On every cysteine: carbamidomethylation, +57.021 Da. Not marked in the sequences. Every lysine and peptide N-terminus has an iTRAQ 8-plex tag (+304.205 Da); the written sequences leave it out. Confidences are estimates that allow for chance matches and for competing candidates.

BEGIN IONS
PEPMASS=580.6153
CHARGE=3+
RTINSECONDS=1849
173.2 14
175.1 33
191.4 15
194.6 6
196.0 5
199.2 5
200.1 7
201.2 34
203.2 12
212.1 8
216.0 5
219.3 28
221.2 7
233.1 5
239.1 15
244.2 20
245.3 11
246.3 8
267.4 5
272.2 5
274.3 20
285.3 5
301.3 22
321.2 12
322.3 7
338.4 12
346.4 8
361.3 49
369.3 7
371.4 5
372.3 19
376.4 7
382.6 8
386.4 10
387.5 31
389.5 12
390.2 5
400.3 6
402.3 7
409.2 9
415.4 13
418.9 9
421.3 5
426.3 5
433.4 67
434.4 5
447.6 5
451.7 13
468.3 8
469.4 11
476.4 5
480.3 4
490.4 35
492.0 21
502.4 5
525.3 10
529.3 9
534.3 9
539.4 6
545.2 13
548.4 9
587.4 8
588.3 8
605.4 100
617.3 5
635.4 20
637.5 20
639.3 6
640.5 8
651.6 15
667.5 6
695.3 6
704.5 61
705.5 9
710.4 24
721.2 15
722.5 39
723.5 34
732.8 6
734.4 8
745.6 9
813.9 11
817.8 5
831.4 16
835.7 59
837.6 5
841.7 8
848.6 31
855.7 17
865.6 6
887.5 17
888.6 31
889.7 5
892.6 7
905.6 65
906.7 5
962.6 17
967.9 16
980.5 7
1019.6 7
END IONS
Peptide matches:
1. QDSSIGNEDESVR	0.99
Modified residues: only the fixed ones
Elemental formula: C62[13C]7H114N21[15N]O30
Calculated monoisotopic mass: 1738.8276 Da
Mass error: -2.0 ppm
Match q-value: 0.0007
Protein match: Gem-associated protein 5 (Gemin5, D3ZGD0)
Position in protein: 755-767
Peak identities: y5 605.4 | b1 433.4 | y8 905.6 | b4-H2O 704.5 | b5 835.7 | y3 361.3 | b4 722.5 | y4 490.4 | y1 175.1 | y7 848.6 | b3 635.4 | y2 274.3 | y8-H2O 887.5 | y7-NH3 831.4 | b2 548.4 | b4-H2O 13C 705.5 | y6 734.4 | b6 892.6 | b1 13C 434.4 | y8 13C 906.7

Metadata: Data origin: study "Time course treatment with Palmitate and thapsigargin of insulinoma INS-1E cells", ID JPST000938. The origin of the sample is Rattus rattus. The digesting enzyme was trypsin. MS/MS on LTQ Orbitrap Velos, fragmentation by CID. Expect fragment mass errors of up to 0.5 m/z.